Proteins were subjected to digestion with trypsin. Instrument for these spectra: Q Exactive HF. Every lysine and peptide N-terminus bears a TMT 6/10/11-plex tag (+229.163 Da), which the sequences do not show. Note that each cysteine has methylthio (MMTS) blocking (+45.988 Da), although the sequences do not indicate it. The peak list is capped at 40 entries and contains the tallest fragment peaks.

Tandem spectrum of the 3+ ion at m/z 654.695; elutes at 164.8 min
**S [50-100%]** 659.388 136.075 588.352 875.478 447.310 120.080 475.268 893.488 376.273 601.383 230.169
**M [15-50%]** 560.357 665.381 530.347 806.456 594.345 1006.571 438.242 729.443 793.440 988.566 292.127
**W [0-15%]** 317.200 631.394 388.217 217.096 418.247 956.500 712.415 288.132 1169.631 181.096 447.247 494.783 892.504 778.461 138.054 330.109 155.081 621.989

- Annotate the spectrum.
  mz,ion
376.273,y1+
447.310,y2+
594.345,y3+
665.381,y4+
793.440,y5+
956.500,y6+
317.200,b1+
418.247,b2+
475.268,b3+
588.352,b4+
659.388,b5+
806.456,b6+
893.488,b7+
1006.571,b8+
1169.631,b9+
530.347,y3-CH4SO+
601.383,y4-CH4SO+
729.443,y5-CH4SO+
892.504,y6-CH4SO+
875.478,b7-H2O+
988.566,b8-H2O+
560.357,a4+
631.394,a5+
778.461,a6+
292.127,YQ internal
120.080,imm. F
136.075,imm. Y
230.169,whole tag

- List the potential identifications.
  STGLAFSLYQAM(ox)AK, almost certain, 99%

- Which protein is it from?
  Serpin H1 (Serpinh1, P19324, Mus musculus), residues 46 to 59; the same sequence is also encoded elsewhere (other genes: 1).

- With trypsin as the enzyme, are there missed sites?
  Zero missed sites.

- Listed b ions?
  b1, b2, b3, b4, b5, b6, b7, b8 and b9.